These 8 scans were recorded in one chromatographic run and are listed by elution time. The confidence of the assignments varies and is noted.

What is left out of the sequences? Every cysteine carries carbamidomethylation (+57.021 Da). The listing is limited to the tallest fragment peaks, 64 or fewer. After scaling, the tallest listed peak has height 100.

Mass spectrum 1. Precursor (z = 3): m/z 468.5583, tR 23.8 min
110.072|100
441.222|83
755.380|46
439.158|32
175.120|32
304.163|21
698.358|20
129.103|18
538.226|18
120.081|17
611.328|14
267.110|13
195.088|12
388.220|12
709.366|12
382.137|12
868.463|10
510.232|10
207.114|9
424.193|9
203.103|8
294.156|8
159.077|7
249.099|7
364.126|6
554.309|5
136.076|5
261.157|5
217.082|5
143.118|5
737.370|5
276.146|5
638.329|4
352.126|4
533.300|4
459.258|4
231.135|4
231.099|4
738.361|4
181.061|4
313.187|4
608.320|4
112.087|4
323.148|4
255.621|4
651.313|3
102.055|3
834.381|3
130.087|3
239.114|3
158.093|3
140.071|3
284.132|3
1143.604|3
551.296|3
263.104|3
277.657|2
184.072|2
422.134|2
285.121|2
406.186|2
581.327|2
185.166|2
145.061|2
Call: TGSFDSVGGHAPSGK [0.60]
Peak assignments:
110.072|100 (imm(H))
441.222|83 (unassigned)
755.380|46 (unassigned)
439.158|32 (unassigned)
175.120|32 (unassigned)
304.163|21 (unassigned)
698.358|20 (unassigned)
129.103|18 (y1-H2O)
538.226|18 (unassigned)
120.081|17 (imm(F))
611.328|14 (unassigned)
267.110|13 (unassigned)
195.088|12 (unassigned)
388.220|12 (y4)
709.366|12 (unassigned)
382.137|12 (unassigned)
868.463|10 (unassigned)
510.232|10 (unassigned)
207.114|9 (unassigned)
424.193|9 (unassigned)
203.103|8 (unassigned)
294.156|8 (unassigned)
159.077|7 (b2)
249.099|7 (unassigned)
364.126|6 (unassigned)
554.309|5 (unassigned)
136.076|5 (unassigned)
261.157|5 (unassigned)
217.082|5 (unassigned)
143.118|5 (unassigned)
737.370|5 (unassigned)
276.146|5 (unassigned)
638.329|4 (unassigned)
352.126|4 (unassigned)
533.300|4 (unassigned)
459.258|4 (y5)
231.135|4 (unassigned)
231.099|4 (unassigned)
738.361|4 (unassigned)
181.061|4 (unassigned)
313.187|4 (unassigned)
608.320|4 (unassigned)
112.087|4 (unassigned)
323.148|4 (internal-GGHA)
255.621|4 (unassigned)
651.313|3 (unassigned)
102.055|3 (unassigned)
834.381|3 (unassigned)
130.087|3 (y1-NH3)
239.114|3 (unassigned)
158.093|3 (unassigned)
140.071|3 (unassigned)
284.132|3 (unassigned)
1143.604|3 (unassigned)
551.296|3 (unassigned)
263.104|3 (unassigned)
277.657|2 (unassigned)
184.072|2 (unassigned)
422.134|2 (unassigned)
285.121|2 (unassigned)
406.186|2 (unassigned)
581.327|2 (unassigned)
185.166|2 (unassigned)
145.061|2 (unassigned)
Apparently also in the isolation window: DEHGVIGSGIHER (3+), giving y1 175.120, y2 304.163, b3 382.137, b4 439.158, y3 441.222, b5 538.226, y5 611.328, b6 651.313, y6 698.358, y7 755.380, y8 868.463

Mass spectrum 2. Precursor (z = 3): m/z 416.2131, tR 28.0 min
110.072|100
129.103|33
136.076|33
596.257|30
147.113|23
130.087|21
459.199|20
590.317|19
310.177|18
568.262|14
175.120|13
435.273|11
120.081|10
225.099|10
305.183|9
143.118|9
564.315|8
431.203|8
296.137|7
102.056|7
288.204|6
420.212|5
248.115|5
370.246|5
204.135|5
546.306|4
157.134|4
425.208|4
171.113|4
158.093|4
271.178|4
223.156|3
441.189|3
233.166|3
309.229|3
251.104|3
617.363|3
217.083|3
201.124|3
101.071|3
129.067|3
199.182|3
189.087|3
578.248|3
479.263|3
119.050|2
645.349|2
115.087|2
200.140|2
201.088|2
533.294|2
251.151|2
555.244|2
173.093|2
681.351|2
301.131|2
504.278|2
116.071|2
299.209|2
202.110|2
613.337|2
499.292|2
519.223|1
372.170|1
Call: HSAYHIIDYK [0.99]
Bonds covered: 7 of 9; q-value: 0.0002
Peak assignments:
110.072|100 (imm(H))
129.103|33 (y1-H2O)
136.076|33 (imm(Y))
596.257|30 (b5)
147.113|23 (y1)
130.087|21 (y1-NH3)
459.199|20 (b4)
590.317|19 (unassigned)
310.177|18 (y2)
568.262|14 (a5)
175.120|13 (unassigned)
435.273|11 (unassigned)
120.081|10 (unassigned)
225.099|10 (b2)
305.183|9 (unassigned)
143.118|9 (unassigned)
564.315|8 (unassigned)
431.203|8 (a4)
296.137|7 (b3)
102.056|7 (unassigned)
288.204|6 (unassigned)
420.212|5 (unassigned)
248.115|5 (unassigned)
370.246|5 (unassigned)
204.135|5 (unassigned)
546.306|4 (unassigned)
157.134|4 (unassigned)
425.208|4 (y3)
171.113|4 (unassigned)
158.093|4 (unassigned)
271.178|4 (unassigned)
223.156|3 (internal-HI-CO)
441.189|3 (b4-H2O)
233.166|3 (unassigned)
309.229|3 (unassigned)
251.104|3 (unassigned)
617.363|3 (unassigned)
217.083|3 (unassigned)
201.124|3 (unassigned)
101.071|3 (unassigned)
129.067|3 (unassigned)
199.182|3 (unassigned)
189.087|3 (unassigned)
578.248|3 (b5-H2O)
479.263|3 (internal-HIID)
119.050|2 (unassigned)
645.349|2 (unassigned)
115.087|2 (unassigned)
200.140|2 (unassigned)
201.088|2 (unassigned)
533.294|2 (unassigned)
251.151|2 (internal-HI)
555.244|2 (unassigned)
173.093|2 (unassigned)
681.351|2 (unassigned)
301.131|2 (internal-YH)
504.278|2 (unassigned)
116.071|2 (unassigned)
299.209|2 (unassigned)
202.110|2 (unassigned)
613.337|2 (unassigned)
499.292|2 (unassigned)
519.223|1 (unassigned)
372.170|1 (internal-AYH)
Apparently also in the isolation window: KAVAENAEFIR (3+), giving y1 175.120, b2 200.140, y2 288.204, b3 299.209, b4 370.246, y3 435.273, b5 499.292, y4 564.315

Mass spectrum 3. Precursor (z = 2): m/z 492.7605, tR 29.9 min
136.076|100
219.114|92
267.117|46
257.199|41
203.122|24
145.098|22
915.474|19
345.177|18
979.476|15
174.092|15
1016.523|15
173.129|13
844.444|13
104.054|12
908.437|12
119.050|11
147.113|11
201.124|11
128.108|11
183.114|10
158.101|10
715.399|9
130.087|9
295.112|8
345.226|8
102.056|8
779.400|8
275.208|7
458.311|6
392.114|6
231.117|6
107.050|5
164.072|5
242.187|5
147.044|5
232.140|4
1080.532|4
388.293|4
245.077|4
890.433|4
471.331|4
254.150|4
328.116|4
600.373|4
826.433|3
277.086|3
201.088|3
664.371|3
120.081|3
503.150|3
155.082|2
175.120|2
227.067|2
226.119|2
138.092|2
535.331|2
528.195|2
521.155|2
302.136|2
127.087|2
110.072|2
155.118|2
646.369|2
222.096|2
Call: (pyro)-QDGDKIIGR [0.90]
Bonds covered: 5 of 8; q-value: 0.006
Peak assignments:
136.076|100 (unassigned)
219.114|92 (unassigned)
267.117|46 (unassigned)
257.199|41 (unassigned)
203.122|24 (unassigned)
145.098|22 (unassigned)
915.474|19 (unassigned)
345.177|18 (unassigned)
979.476|15 (unassigned)
174.092|15 (unassigned)
1016.523|15 (unassigned)
173.129|13 (unassigned)
844.444|13 (unassigned)
104.054|12 (unassigned)
908.437|12 (unassigned)
119.050|11 (unassigned)
147.113|11 (unassigned)
201.124|11 (unassigned)
128.108|11 (unassigned)
183.114|10 (unassigned)
158.101|10 (unassigned)
715.399|9 (unassigned)
130.087|9 (unassigned)
295.112|8 (unassigned)
345.226|8 (y3)
102.056|8 (unassigned)
779.400|8 (unassigned)
275.208|7 (unassigned)
458.311|6 (y4)
392.114|6 (unassigned)
231.117|6 (unassigned)
107.050|5 (unassigned)
164.072|5 (unassigned)
242.187|5 (unassigned)
147.044|5 (unassigned)
232.140|4 (y2)
1080.532|4 (unassigned)
388.293|4 (unassigned)
245.077|4 (unassigned)
890.433|4 (unassigned)
471.331|4 (unassigned)
254.150|4 (unassigned)
328.116|4 (unassigned)
600.373|4 (unassigned)
826.433|3 (unassigned)
277.086|3 (unassigned)
201.088|3 (unassigned)
664.371|3 (unassigned)
120.081|3 (unassigned)
503.150|3 (unassigned)
155.082|2 (unassigned)
175.120|2 (y1)
227.067|2 (b2)
226.119|2 (unassigned)
138.092|2 (unassigned)
535.331|2 (unassigned)
528.195|2 (unassigned)
521.155|2 (unassigned)
302.136|2 (unassigned)
127.087|2 (unassigned)
110.072|2 (unassigned)
155.118|2 (unassigned)
646.369|2 (unassigned)
222.096|2 (unassigned)
Apparently also in the isolation window: YMVTAEDEM(ox)LKK (3+), giving y1 147.113, y2 275.208, b2 295.112, y3 388.293, y4 535.331, y5 664.371, y6 779.400, y7 908.437, y8 979.476, y9 1080.532

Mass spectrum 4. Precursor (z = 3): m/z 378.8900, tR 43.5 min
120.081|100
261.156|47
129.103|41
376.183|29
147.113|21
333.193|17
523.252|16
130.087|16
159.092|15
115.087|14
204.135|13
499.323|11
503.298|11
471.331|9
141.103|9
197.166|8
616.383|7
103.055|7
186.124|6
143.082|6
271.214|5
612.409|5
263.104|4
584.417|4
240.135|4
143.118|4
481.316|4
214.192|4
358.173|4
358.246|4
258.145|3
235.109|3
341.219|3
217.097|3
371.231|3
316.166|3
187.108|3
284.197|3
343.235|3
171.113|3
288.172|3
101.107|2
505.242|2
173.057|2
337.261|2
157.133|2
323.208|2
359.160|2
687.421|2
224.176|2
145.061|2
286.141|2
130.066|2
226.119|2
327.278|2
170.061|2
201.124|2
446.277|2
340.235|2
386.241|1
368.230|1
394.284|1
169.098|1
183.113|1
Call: KILSGLFDGGK [0.99]
Bonds covered: 6 of 10; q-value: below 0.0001
Peak assignments:
120.081|100 (imm(F))
261.156|47 (y3)
129.103|41 (y1-H2O)
376.183|29 (y4)
147.113|21 (y1)
333.193|17 (unassigned)
523.252|16 (y5)
130.087|16 (y1-NH3)
159.092|15 (unassigned)
115.087|14 (unassigned)
204.135|13 (y2)
499.323|11 (b5)
503.298|11 (unassigned)
471.331|9 (a5)
141.103|9 (unassigned)
197.166|8 (unassigned)
616.383|7 (unassigned)
103.055|7 (unassigned)
186.124|6 (y2-H2O)
143.082|6 (unassigned)
271.214|5 (unassigned)
612.409|5 (b6)
263.104|4 (internal-FD)
584.417|4 (a6)
240.135|4 (internal-LSG-H2O)
143.118|4 (internal-GL-CO)
481.316|4 (b5-H2O)
214.192|4 (a2)
358.173|4 (y4-H2O)
358.246|4 (unassigned)
258.145|3 (internal-LSG)
235.109|3 (internal-FD-CO)
341.219|3 (unassigned)
217.097|3 (unassigned)
371.231|3 (internal-ILSG)
316.166|3 (unassigned)
187.108|3 (y2-NH3)
284.197|3 (unassigned)
343.235|3 (unassigned)
171.113|3 (internal-GL)
288.172|3 (unassigned)
101.107|2 (a1)
505.242|2 (y5-H2O)
173.057|2 (internal-DG)
337.261|2 (b3-H2O)
157.133|2 (unassigned)
323.208|2 (unassigned)
359.160|2 (y4-NH3)
687.421|2 (unassigned)
224.176|2 (b2-H2O)
145.061|2 (internal-SG)
286.141|2 (unassigned)
130.066|2 (unassigned)
226.119|2 (unassigned)
327.278|2 (a3)
170.061|2 (unassigned)
201.124|2 (internal-LS)
446.277|2 (unassigned)
340.235|2 (unassigned)
386.241|1 (unassigned)
368.230|1 (unassigned)
394.284|1 (unassigned)
169.098|1 (unassigned)
183.113|1 (internal-LS-H2O)
Apparently also in the isolation window: AALGIWK (2+), giving b2 143.082, y2 333.193, y3 446.277, y4 503.298, y5 616.383, y6 687.421

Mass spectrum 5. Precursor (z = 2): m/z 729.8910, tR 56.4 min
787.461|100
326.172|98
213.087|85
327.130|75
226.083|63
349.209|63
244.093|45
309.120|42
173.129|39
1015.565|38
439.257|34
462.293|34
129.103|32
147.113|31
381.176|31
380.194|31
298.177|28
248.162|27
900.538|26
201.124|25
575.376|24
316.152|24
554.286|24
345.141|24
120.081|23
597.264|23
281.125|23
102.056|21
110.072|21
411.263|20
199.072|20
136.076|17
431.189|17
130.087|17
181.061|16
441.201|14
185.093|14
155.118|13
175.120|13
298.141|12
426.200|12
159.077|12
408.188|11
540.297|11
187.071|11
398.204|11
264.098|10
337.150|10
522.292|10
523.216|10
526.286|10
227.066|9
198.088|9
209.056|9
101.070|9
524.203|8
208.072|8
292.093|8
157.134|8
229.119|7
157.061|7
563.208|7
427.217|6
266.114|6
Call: ENTVDLPDIITTK [0.99]
Bonds covered: 10 of 12; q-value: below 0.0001
Peak assignments:
787.461|100 (y7)
326.172|98 (internal-DLP)
213.087|85 (unassigned)
327.130|75 (b3-H2O)
226.083|63 (b2-H2O)
349.209|63 (y3)
244.093|45 (b2)
309.120|42 (unassigned)
173.129|39 (unassigned)
1015.565|38 (y9)
439.257|34 (internal-LPDI)
462.293|34 (y4)
129.103|32 (y1-H2O)
147.113|31 (y1)
381.176|31 (unassigned)
380.194|31 (unassigned)
298.177|28 (unassigned)
248.162|27 (y2)
900.538|26 (y8)
201.124|25 (unassigned)
575.376|24 (y5)
316.152|24 (internal-TVD)
554.286|24 (unassigned)
345.141|24 (b3)
120.081|23 (unassigned)
597.264|23 (unassigned)
281.125|23 (unassigned)
102.056|21 (a1)
110.072|21 (unassigned)
411.263|20 (unassigned)
199.072|20 (unassigned)
136.076|17 (unassigned)
431.189|17 (unassigned)
130.087|17 (y1-NH3)
181.061|16 (unassigned)
441.201|14 (internal-DLPD)
185.093|14 (unassigned)
155.118|13 (unassigned)
175.120|13 (unassigned)
298.141|12 (internal-TVD-H2O)
426.200|12 (b4-H2O)
159.077|12 (unassigned)
408.188|11 (unassigned)
540.297|11 (unassigned)
187.071|11 (unassigned)
398.204|11 (unassigned)
264.098|10 (unassigned)
337.150|10 (unassigned)
522.292|10 (unassigned)
523.216|10 (unassigned)
526.286|10 (unassigned)
227.066|9 (b2-NH3)
198.088|9 (unassigned)
209.056|9 (unassigned)
101.070|9 (unassigned)
524.203|8 (unassigned)
208.072|8 (unassigned)
292.093|8 (unassigned)
157.134|8 (unassigned)
229.119|7 (unassigned)
157.061|7 (unassigned)
563.208|7 (unassigned)
427.217|6 (unassigned)
266.114|6 (unassigned)

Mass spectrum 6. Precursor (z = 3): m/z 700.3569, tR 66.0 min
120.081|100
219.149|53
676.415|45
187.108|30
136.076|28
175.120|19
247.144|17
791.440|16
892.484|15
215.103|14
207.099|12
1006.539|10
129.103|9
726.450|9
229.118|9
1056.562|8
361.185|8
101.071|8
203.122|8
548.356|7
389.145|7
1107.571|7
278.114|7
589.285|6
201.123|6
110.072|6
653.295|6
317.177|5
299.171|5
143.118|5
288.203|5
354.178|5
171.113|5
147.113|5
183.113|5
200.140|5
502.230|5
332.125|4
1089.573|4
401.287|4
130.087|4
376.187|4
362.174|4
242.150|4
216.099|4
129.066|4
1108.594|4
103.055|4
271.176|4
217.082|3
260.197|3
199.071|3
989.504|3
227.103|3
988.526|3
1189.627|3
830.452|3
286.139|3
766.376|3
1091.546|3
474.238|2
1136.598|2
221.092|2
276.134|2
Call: DVFVEMLESGEHPQQIIK [0.90]
Bonds covered: 6 of 17; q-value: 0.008
Peak assignments:
120.081|100 (imm(F))
219.149|53 (unassigned)
676.415|45 (unassigned)
187.108|30 (a2)
136.076|28 (unassigned)
175.120|19 (unassigned)
247.144|17 (unassigned)
791.440|16 (unassigned)
892.484|15 (unassigned)
215.103|14 (b2)
207.099|12 (unassigned)
1006.539|10 (unassigned)
129.103|9 (y1-H2O)
726.450|9 (y6)
229.118|9 (unassigned)
1056.562|8 (unassigned)
361.185|8 (unassigned)
101.071|8 (imm(Q))
203.122|8 (unassigned)
548.356|7 (unassigned)
389.145|7 (unassigned)
1107.571|7 (unassigned)
278.114|7 (unassigned)
589.285|6 (unassigned)
201.123|6 (unassigned)
110.072|6 (imm(H))
653.295|6 (unassigned)
317.177|5 (unassigned)
299.171|5 (unassigned)
143.118|5 (unassigned)
288.203|5 (unassigned)
354.178|5 (internal-PQQ)
171.113|5 (unassigned)
147.113|5 (y1)
183.113|5 (unassigned)
200.140|5 (unassigned)
502.230|5 (unassigned)
332.125|4 (unassigned)
1089.573|4 (unassigned)
401.287|4 (unassigned)
130.087|4 (y1-NH3)
376.187|4 (unassigned)
362.174|4 (b3)
242.150|4 (unassigned)
216.099|4 (unassigned)
129.066|4 (unassigned)
1108.594|4 (unassigned)
103.055|4 (unassigned)
271.176|4 (unassigned)
217.082|3 (unassigned)
260.197|3 (y2)
199.071|3 (unassigned)
989.504|3 (unassigned)
227.103|3 (unassigned)
988.526|3 (unassigned)
1189.627|3 (unassigned)
830.452|3 (unassigned)
286.139|3 (unassigned)
766.376|3 (unassigned)
1091.546|3 (unassigned)
474.238|2 (unassigned)
1136.598|2 (y10)
221.092|2 (unassigned)
276.134|2 (unassigned)
Apparently also in the isolation window: FVEGYGLQVTNTDGAFIIR (3+), giving y1 175.120, b2 247.144, y2 288.203, b3 376.187, y3 401.287, y4 548.356, b6 653.295, y6 676.415, b7 766.376, y7 791.440, y8 892.484, y9 1006.539

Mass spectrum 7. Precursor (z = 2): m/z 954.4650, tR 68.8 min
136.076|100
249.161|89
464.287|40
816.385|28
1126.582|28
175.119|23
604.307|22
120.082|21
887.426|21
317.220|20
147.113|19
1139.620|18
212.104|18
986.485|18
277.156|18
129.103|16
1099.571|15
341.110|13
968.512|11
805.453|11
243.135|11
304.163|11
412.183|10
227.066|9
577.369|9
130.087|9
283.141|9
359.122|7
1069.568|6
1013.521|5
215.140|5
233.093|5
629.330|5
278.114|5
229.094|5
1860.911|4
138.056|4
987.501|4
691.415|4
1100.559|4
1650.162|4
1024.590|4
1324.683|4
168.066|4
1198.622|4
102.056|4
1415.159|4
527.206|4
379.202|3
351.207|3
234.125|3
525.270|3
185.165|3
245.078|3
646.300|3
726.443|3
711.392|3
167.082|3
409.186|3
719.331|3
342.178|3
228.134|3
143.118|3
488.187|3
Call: YIEDNFGTYNNIFGLK [0.99]
Bonds covered: 10 of 15; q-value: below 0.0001
Peak assignments:
136.076|100 (imm(Y))
249.161|89 (a2)
464.287|40 (y4)
816.385|28 (y14²⁺)
1126.582|28 (y10)
175.119|23 (unassigned)
604.307|22 (unassigned)
120.082|21 (imm(F))
887.426|21 (unassigned)
317.220|20 (y3)
147.113|19 (y1)
1139.620|18 (unassigned)
212.104|18 (unassigned)
986.485|18 (unassigned)
277.156|18 (b2)
129.103|16 (y1-H2O)
1099.571|15 (unassigned)
341.110|13 (internal-EDN-H2O)
968.512|11 (y8)
805.453|11 (y7)
243.135|11 (internal-IE)
304.163|11 (unassigned)
412.183|10 (unassigned)
227.066|9 (internal-ED-H2O)
577.369|9 (y5)
130.087|9 (y1-NH3)
283.141|9 (unassigned)
359.122|7 (internal-EDN)
1069.568|6 (y9)
1013.521|5 (unassigned)
215.140|5 (internal-IE-CO)
233.093|5 (unassigned)
629.330|5 (unassigned)
278.114|5 (internal-YN)
229.094|5 (internal-NN)
1860.911|4 (unassigned)
138.056|4 (unassigned)
987.501|4 (unassigned)
691.415|4 (y6)
1100.559|4 (unassigned)
1650.162|4 (unassigned)
1024.590|4 (unassigned)
1324.683|4 (unassigned)
168.066|4 (unassigned)
1198.622|4 (unassigned)
102.056|4 (imm(E))
1415.159|4 (unassigned)
527.206|4 (unassigned)
379.202|3 (unassigned)
351.207|3 (unassigned)
234.125|3 (unassigned)
525.270|3 (unassigned)
185.165|3 (unassigned)
245.078|3 (internal-ED)
646.300|3 (unassigned)
726.443|3 (unassigned)
711.392|3 (unassigned)
167.082|3 (unassigned)
409.186|3 (unassigned)
719.331|3 (unassigned)
342.178|3 (internal-NNI)
228.134|3 (internal-NI)
143.118|3 (unassigned)
488.187|3 (unassigned)

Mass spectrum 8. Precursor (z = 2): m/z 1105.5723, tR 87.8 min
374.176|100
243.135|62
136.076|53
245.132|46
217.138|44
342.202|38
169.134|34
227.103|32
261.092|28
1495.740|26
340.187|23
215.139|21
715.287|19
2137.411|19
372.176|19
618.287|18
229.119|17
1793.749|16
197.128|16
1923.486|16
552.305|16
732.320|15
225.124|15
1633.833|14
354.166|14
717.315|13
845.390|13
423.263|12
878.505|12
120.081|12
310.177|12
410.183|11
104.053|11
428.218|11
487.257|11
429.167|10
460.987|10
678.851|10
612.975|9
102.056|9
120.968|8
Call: LMELEVPEIYDNIVELYK [0.90]
Bonds covered: 7 of 17; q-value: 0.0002
Peak assignments:
374.176|100 (b3)
243.135|62 (unassigned)
136.076|53 (imm(Y))
245.132|46 (b2)
217.138|44 (a2)
342.202|38 (internal-LEV)
169.134|34 (unassigned)
227.103|32 (unassigned)
261.092|28 (unassigned)
1495.740|26 (unassigned)
340.187|23 (internal-PEI)
215.139|21 (unassigned)
715.287|19 (unassigned)
2137.411|19 (unassigned)
372.176|19 (internal-ELE)
618.287|18 (unassigned)
229.119|17 (unassigned)
1793.749|16 (unassigned)
197.128|16 (unassigned)
1923.486|16 (unassigned)
552.305|16 (y4)
732.320|15 (internal-PEIYDN)
225.124|15 (unassigned)
1633.833|14 (unassigned)
354.166|14 (internal-ELE-H2O)
717.315|13 (unassigned)
845.390|13 (unassigned)
423.263|12 (y3)
878.505|12 (y7)
120.081|12 (unassigned)
310.177|12 (y2)
410.183|11 (unassigned)
104.053|11 (imm(M))
428.218|11 (unassigned)
487.257|11 (b4)
429.167|10 (unassigned)
460.987|10 (unassigned)
678.851|10 (unassigned)
612.975|9 (unassigned)
102.056|9 (imm(E))
120.968|8 (unassigned)

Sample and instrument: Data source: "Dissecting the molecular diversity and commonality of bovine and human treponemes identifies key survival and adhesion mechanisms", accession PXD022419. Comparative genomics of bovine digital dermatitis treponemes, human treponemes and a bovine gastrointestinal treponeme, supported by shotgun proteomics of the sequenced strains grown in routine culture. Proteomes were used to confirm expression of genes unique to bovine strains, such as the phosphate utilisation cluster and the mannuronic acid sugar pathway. The sample: material: cell pellet. Protease for the digest: trypsin. Acquisition was done on Q Exactive.